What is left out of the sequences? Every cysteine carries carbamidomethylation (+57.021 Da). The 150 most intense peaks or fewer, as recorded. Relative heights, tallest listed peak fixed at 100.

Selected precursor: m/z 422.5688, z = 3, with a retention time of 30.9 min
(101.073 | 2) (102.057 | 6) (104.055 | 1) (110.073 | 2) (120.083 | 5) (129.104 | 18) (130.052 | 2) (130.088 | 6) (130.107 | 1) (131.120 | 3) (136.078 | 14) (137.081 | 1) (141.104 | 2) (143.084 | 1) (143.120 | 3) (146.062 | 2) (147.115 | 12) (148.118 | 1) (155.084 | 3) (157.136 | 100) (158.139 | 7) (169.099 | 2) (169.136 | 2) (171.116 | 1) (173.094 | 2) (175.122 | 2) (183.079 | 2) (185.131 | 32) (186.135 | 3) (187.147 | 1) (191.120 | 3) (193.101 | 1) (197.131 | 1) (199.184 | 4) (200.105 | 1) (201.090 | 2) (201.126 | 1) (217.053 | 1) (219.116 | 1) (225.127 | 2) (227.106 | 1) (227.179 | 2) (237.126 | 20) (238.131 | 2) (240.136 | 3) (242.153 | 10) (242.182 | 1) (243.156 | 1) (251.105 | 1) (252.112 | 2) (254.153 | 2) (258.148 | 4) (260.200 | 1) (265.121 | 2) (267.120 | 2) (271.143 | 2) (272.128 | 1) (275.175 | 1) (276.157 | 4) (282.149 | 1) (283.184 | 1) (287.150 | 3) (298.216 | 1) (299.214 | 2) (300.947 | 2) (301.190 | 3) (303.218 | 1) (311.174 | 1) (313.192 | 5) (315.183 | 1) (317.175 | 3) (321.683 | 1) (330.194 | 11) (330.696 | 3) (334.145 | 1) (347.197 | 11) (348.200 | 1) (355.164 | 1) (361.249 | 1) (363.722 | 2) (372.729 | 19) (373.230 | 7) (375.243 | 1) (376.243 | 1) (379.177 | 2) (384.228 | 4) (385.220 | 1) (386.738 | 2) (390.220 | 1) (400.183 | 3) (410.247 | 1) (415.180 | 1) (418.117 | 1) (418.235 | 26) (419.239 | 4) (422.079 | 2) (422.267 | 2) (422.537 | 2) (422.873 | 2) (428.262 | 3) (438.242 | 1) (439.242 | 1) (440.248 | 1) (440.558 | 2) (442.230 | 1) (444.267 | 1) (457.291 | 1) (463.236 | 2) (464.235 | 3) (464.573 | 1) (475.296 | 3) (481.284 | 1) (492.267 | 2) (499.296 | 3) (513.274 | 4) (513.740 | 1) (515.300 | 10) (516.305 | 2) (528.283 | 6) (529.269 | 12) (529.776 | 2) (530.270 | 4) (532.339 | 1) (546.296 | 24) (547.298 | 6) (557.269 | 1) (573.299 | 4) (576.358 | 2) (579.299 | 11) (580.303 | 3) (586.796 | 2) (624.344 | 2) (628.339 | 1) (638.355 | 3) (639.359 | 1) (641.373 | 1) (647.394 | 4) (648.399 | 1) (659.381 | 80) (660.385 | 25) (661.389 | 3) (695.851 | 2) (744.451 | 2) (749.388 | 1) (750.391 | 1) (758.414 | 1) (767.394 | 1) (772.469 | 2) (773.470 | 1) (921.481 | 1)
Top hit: KAVEAEYNTLK (0.90)
PTMs: none
Precursor mass error: +14.4 ppm
Explained intensity: 12%
Backbone bonds with an ion: 8 of 10
From protein: Foldase protein PrsA (prsA, A0AAW9K2S6)
Species: Carnobacterium maltaromaticum
Precursor neutral mass: 1264.685 Da
Residues whose order the peaks leave open: K1-V3
Explained peaks: y1-H2O at 129.104; Imm-Y at 136.078; y1 at 147.115; y1-NH3 at 130.088; Imm-E at 102.057; y5 at 638.355; y4 at 475.296; b5 at 499.296; b4 at 428.262; b3-H2O++ at 141.104; b3 at 299.214; Imm-Y isotope at 137.081; y2 at 260.200; y1-H2O isotope at 130.107; y6-H2O at 749.388; y5-NH3++ at 311.174; y5 isotope at 639.359; y3 at 361.249; b5-H2O at 481.284; b6 at 628.339; b4-H2O at 410.247; y6-H2O isotope at 750.391; y1 isotope at 148.118; y6 at 767.394
Probably co-isolated: EAVAFNHYGKPEAEK, 4+, precursor 423.22. Ions: b2 at 201.090; y2 at 276.157; y3 at 347.197; y5 at 573.299; y7 at 758.414; y8 at 921.481

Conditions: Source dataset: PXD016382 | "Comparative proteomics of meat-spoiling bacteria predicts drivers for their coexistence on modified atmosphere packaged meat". The enzyme used for digestion was trypsin. Fragmentation was carried out by HCD, with Q Exactive HF-X as the instrument.